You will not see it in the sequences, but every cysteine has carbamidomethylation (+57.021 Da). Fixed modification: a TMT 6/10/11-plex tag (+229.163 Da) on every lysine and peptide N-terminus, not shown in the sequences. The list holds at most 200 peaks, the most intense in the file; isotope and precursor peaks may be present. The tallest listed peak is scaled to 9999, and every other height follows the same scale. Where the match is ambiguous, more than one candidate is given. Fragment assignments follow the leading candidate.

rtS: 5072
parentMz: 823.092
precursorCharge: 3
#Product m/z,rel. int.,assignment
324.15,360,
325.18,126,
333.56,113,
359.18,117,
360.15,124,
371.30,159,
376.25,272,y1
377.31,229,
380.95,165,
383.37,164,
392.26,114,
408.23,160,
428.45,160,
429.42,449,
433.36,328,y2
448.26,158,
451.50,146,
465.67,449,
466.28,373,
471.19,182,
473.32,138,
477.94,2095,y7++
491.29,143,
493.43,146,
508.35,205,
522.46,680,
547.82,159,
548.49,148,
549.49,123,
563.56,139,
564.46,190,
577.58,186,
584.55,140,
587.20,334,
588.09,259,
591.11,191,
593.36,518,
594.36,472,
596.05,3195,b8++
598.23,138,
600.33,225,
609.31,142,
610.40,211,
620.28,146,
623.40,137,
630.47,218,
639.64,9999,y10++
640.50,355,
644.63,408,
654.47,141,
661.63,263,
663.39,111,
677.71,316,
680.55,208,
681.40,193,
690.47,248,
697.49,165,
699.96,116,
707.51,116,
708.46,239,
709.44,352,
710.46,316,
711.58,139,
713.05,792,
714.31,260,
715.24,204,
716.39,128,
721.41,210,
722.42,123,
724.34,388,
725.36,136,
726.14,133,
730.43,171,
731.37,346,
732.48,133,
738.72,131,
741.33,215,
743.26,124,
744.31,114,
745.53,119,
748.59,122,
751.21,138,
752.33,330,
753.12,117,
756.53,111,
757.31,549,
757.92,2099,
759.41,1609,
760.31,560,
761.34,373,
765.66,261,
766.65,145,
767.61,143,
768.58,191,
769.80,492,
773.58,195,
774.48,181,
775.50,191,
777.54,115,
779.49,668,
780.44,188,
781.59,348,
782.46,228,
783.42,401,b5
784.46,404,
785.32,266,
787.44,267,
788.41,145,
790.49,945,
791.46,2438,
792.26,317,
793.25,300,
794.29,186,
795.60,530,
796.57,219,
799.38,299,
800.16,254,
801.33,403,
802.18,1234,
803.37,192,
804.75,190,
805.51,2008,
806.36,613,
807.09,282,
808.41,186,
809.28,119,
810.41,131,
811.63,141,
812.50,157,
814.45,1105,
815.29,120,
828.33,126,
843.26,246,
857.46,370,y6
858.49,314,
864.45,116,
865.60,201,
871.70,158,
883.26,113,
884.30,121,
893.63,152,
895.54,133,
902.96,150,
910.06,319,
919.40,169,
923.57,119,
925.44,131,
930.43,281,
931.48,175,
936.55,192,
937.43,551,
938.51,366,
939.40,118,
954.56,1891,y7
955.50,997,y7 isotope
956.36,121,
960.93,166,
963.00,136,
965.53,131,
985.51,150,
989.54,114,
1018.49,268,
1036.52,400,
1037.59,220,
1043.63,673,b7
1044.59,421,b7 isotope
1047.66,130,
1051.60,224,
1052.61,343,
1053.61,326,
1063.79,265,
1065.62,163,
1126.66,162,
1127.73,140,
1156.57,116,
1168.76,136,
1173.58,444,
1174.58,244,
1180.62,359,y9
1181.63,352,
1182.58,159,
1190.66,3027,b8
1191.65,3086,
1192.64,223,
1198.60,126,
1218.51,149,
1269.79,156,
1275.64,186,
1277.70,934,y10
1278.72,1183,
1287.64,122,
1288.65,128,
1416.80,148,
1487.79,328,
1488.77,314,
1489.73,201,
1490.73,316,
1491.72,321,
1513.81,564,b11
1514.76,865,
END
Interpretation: SEHTVFIM(ox)PPEPPPDDGK (99%)
Molecular formula: C105[13C]8H173N23[15N]2O34S
Bond coverage: 8 of 17
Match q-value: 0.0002
Protein's organism: Homo sapiens
Neutral mass: 2466.254 Da

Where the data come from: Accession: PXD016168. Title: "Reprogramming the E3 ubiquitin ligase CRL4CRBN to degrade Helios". This sample is of Homo sapiens origin. The proteins were cleaved with trypsin. Tandem mass spectra were obtained on Orbitrap Fusion Lumos by means of CID fragmentation. Fragment tolerance: 0.5 m/z.